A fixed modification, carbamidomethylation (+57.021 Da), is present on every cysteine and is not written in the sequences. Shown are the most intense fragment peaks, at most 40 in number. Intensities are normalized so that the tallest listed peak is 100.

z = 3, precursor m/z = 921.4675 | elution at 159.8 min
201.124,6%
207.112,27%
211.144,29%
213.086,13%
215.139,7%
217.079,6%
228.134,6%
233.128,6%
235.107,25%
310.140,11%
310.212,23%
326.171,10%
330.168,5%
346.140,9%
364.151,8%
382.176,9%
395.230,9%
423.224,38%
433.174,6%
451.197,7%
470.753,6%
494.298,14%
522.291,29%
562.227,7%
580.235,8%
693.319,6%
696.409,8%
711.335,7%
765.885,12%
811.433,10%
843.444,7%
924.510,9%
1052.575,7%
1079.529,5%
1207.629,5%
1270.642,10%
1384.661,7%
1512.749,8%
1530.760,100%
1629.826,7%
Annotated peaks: a2 = 207.112, internal LP = 211.144, internal PD = 213.086, b2 = 235.107, internal PDP = 310.140, internal PLV = 310.212, internal LPD = 326.171, internal SEL = 330.168, internal FSE-H2O = 346.140, internal FSE = 364.151, b3 = 382.176, internal LPDP = 423.224, b4-H2O = 451.197, internal PDPLV = 522.291, b5-H2O = 580.235, b6-H2O = 693.319, y6 = 696.409, b6 = 711.335, y13²⁺ = 765.885, y7 = 811.433, y8 = 924.510, y9 = 1052.575, y11 = 1270.642, y13-H2O = 1512.749, y13 = 1530.760, y14 = 1629.826
First choice: SFFSELPDPLVPYSMQIDLVEAHK 90%
Mods: none
Chemical formula: C128H192N28O38S
Monoisotopic mass: 2761.3673 Da
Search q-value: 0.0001
Protein match: Rho GTPase-activating protein 35 (Arhgap35, Q91YM2)
Position in protein: 1323-1346
Measured neutral mass: 2761.381 Da

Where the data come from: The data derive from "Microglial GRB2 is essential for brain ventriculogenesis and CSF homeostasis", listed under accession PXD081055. The sample derives from Mus musculus. Experimental condition: material: whole brain; genotype: wild type (Grb2 fl/fl control). Cleavage enzyme: trypsin. For these measurements the instrument was Q Exactive Plus and fragmentation was done by HCD.